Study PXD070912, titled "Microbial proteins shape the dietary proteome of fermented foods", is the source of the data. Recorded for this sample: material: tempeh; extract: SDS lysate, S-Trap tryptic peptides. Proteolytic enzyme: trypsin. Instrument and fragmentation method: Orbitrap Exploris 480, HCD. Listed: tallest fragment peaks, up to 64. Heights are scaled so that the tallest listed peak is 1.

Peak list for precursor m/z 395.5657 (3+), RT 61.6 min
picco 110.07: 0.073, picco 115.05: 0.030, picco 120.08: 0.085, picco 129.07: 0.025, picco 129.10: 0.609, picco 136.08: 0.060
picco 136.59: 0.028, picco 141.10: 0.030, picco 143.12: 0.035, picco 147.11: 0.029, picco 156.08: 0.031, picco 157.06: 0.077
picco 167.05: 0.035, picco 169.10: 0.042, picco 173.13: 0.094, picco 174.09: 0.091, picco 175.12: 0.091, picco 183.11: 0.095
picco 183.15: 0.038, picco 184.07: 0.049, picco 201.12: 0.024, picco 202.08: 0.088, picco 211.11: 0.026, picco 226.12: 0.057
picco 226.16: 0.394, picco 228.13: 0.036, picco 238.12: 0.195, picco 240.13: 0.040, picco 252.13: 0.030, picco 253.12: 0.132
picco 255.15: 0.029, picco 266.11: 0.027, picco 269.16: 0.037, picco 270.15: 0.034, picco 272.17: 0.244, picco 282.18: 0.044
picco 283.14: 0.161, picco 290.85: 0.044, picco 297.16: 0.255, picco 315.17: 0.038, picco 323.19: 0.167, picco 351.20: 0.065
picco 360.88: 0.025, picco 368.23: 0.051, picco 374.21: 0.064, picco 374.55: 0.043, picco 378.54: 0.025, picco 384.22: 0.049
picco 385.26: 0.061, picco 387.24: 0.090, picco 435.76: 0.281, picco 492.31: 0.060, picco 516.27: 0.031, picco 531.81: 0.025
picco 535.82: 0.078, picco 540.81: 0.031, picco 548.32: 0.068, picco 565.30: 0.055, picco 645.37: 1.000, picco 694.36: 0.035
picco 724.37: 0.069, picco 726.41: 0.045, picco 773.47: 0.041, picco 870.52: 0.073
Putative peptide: NSLPKPYLPR
How sure: very high, 99%
Also possible: nothing close
Elemental formula: C55H89N15O14
Calculated mass: 1183.6713 Da
Mass error: +3.3 ppm
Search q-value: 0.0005
Neutral mass: 1183.675 Da
Cleavage: one end was not made by the enzyme
Explained peaks: 645.37 is y5, 226.16 is int. PK, 435.76 is y7^2+, 297.16 is b3-H2O, 272.17 is y2, 323.19 is y5^2+, 183.11 is int. SL-H2O, 173.13 is int. SL-CO, 175.12 is y1, 174.09 is a2, 387.24 is y6^2+, 202.08 is b2, 535.82 is y9^2+, 870.52 is y7, 548.32 is y4, 374.21 is int. PYL, 385.26 is y3, 136.08 is imm. Y, 492.31 is y8^2+, 368.23 is y3-NH3, 184.07 is b2-H2O, 290.85 is y7^3+, 773.47 is y6, 315.17 is b3, 255.15 is y2-NH3, 136.59 is y2^2+, 201.12 is int. SL